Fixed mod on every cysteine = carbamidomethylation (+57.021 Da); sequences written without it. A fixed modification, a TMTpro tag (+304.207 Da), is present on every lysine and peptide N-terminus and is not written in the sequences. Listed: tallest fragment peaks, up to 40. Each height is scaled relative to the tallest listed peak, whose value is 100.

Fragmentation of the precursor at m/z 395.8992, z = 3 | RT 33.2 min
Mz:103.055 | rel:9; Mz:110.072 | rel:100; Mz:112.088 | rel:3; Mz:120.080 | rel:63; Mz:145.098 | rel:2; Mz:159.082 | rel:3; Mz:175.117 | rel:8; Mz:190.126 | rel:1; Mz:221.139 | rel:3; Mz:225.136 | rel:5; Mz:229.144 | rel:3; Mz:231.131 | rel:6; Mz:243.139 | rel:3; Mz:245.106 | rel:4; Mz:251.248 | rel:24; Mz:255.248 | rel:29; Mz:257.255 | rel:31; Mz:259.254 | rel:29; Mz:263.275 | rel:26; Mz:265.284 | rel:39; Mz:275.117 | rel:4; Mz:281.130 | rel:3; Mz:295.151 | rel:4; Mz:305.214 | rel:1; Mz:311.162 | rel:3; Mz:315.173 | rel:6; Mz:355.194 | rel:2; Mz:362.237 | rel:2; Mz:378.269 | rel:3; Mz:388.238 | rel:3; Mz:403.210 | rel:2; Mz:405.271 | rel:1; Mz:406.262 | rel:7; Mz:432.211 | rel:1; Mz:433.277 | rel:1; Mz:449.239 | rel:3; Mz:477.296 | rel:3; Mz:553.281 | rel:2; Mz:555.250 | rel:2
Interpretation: TAFIHHR (fairly confident, 90%)
Bonds covered: 4 of 6
Organism: Cricetulus griseus
Order not fixed by the main ion series: F3-I4
Labelled peaks:
y1 175.117
y3 449.239
y5++ 355.194
b1 406.262
b2 477.296
y2-NH3 295.151
y3-NH3 432.211
a1 378.269
imm(H) 110.072
imm(F) 120.080
cleaved tag 305.214

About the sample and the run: Sample from Cricetulus griseus. Experimental condition: run type: fraction series; strain: CHO-K1 GS; material: cells; extract: tryptic peptides, high pH reversed-phase fraction; fraction: fraction 4. Proteolytic enzyme: trypsin. Mass spectrometer used: timsTOF Pro.